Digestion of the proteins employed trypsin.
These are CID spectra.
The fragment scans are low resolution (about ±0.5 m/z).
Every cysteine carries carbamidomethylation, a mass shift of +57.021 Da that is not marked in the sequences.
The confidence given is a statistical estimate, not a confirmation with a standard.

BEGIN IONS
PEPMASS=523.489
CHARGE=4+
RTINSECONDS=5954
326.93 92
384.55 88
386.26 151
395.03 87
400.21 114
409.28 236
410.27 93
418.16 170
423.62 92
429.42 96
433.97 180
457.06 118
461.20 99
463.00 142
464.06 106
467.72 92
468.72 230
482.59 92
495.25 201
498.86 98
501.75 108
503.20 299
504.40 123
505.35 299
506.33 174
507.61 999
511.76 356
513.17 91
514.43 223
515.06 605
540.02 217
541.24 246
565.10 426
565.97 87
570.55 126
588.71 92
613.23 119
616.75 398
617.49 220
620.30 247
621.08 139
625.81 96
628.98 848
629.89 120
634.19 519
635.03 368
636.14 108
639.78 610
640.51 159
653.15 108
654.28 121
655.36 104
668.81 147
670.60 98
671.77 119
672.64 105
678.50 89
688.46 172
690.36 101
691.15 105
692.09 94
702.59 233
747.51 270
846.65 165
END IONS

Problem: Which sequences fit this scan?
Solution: SSGHDGFM[Oxidation]QDFVLLNHDR [0.99]

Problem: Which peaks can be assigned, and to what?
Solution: 654.28: y5 | 507.61: y8(2+) | 565.10: y9(2+) | 628.98: y10(2+) | 702.59: y11(2+) | 540.02: b10(2+) | 613.23: b11(2+) | 541.24: y4 or b6 | 639.78: y16(3+) or b17(3+)

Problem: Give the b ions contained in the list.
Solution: b10 and b11.